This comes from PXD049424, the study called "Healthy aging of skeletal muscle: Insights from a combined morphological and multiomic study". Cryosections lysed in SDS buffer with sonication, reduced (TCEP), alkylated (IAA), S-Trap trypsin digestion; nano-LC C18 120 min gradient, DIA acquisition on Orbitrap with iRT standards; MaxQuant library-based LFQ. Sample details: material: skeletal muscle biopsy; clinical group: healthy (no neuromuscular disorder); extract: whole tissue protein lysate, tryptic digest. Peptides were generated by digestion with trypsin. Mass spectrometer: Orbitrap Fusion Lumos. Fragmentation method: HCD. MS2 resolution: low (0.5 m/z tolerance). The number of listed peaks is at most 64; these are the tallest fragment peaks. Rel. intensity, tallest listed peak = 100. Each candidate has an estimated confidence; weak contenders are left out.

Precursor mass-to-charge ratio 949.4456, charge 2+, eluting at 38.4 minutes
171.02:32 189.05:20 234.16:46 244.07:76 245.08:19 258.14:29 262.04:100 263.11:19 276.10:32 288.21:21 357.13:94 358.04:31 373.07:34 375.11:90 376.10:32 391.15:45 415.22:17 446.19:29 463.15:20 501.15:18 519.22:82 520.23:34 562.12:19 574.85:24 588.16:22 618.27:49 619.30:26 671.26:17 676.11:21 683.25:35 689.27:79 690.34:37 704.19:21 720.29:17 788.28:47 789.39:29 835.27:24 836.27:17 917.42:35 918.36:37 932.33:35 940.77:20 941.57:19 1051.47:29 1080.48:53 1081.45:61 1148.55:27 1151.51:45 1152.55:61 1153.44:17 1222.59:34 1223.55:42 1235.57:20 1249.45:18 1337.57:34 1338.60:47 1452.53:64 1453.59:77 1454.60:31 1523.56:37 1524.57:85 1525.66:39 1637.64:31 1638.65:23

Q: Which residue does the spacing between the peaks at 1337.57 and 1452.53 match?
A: The spacing of 114.96 matches aspartate (D), whose residue mass is 115.03.

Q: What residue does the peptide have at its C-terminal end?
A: Residue: lysine (K).

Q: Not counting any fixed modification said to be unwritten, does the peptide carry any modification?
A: Yes; carbamidomethylation on C1.

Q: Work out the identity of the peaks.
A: y2 +EK at 276.10; y3 +D at 391.15; y4 +K at 519.22; y5 +V at 618.27; y6 +A at 689.27; y7 +V at 788.28; y8 +E at 917.42; y9 +Y at 1080.48; y10 +A at 1151.51; y11 +A at 1222.59; y12 +D at 1337.57; y13 +D at 1452.53; y14 +A at 1523.56; b2 +C[+57.0215]T at 262.04; b3 +L at 375.11; b4 +A at 446.19; b6 +DD at 676.11; y2-H2O at 258.14; y4-H2O at 501.15; y6-H2O at 671.26; b2-H2O at 244.07; b3-H2O at 357.13; a2 at 234.16; b3-H2O+i at 358.04; b3+i at 376.10; y4+i at 520.23; y5+i at 619.30; y6+i at 690.34; y7+i at 789.39

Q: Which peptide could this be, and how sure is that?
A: C[+57.0215]TLADDAAYEVAVKDEK, almost certain

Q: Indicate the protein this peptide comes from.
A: Myosin-binding protein C, fast-type (MYBPC2, Q14324), residues 318 to 334.

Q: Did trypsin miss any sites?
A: Total missed: 1 (after K14).